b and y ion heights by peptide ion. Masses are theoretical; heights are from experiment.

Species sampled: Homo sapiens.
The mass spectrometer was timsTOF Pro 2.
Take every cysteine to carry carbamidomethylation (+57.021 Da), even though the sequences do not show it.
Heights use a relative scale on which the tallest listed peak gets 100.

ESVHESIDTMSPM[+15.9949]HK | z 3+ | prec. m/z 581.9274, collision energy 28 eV
308.1496 = 99 [y5²⁺],
373.6698 = 72 [y6²⁺],
424.1937 = 83 [y7²⁺],
431.2071 = 56 [y3],
453.2092 = 69 [b4],
481.7072 = 40 [y8²⁺],
499.7249 = 44 [b9²⁺],
528.2599 = 69 [y4],
582.2518 = 100 [b5],
615.2919 = 83 [y5],
669.2839 = 56 [b6],
764.3502 = 11 [y13²⁺],
782.3679 = 61 [b7],
807.8661 = 47 [y14²⁺],
847.3801 = 25 [y7],
897.3948 = 21 [b8],
962.4070 = 52 [y8],
998.4425 = 20 [b9],
1129.4830 = 22 [b10]

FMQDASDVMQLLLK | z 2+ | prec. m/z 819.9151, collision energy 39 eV
260.1969 = 15 [y2],
279.1162 = 31 [b2],
373.2809 = 22 [y3],
407.1747 = 40 [b3],
486.3650 = 26 [y4],
522.2017 = 100 [b4],
593.2388 = 30 [b5],
614.4236 = 19 [y5],
680.2708 = 27 [b6],
745.4641 = 71 [y6],
795.2978 = 17 [b7],
844.5325 = 28 [y7],
894.3662 = 12 [b8],
959.5594 = 24 [y8],
1046.5914 = 24 [y9],
1117.6285 = 66 [y10],
1153.4652 = 16 [b10],
1232.6555 = 21 [y11],
1360.7141 = 23 [y12],
1379.6334 = 23 [b12]

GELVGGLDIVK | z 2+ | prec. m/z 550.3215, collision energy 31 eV
246.1812 = 9 [y2],
300.1554 = 20 [b3],
359.2653 = 18 [y3],
399.2238 = 8 [b4],
456.2453 = 11 [b5],
474.2922 = 7 [y4],
587.3763 = 8 [y5],
644.3978 = 10 [y6],
701.4192 = 100 [y7],
800.4876 = 52 [y8],
854.4618 = 10 [b9],
913.5717 = 16 [y9]

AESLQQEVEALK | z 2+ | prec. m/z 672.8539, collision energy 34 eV
201.0870 = 8 [b2],
260.1969 = 12 [y2],
288.1190 = 48 [b3],
331.2340 = 33 [y3],
401.2031 = 17 [b4],
460.2766 = 23 [y4],
529.2617 = 20 [b5],
559.3450 = 32 [y5],
657.3203 = 9 [b6],
688.3876 = 40 [y6],
786.3629 = 10 [b7],
816.4462 = 100 [y7],
885.4312 = 14 [b8],
944.5048 = 79 [y8],
1014.4738 = 1 [b9],
1057.5887 = 17 [y9],
1085.5110 = 6 [b10],
1144.6208 = 51 [y10],
1198.5950 = 7 [b11]

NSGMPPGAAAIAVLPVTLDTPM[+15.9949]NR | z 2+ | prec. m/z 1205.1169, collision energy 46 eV
533.2501 = 56 [y4],
634.2977 = 61 [y5],
712.3083 = 96 [b8],
749.3246 = 54 [y6],
783.3454 = 44 [b9],
854.3825 = 91 [b10],
967.4666 = 79 [b11],
1038.5037 = 61 [b12],
1137.5721 = 51 [b13],
1159.5776 = 21 [y10],
1250.6561 = 81 [b14],
1371.7301 = 42 [y12],
1555.8512 = 100 [y14],
1626.8883 = 44 [y15]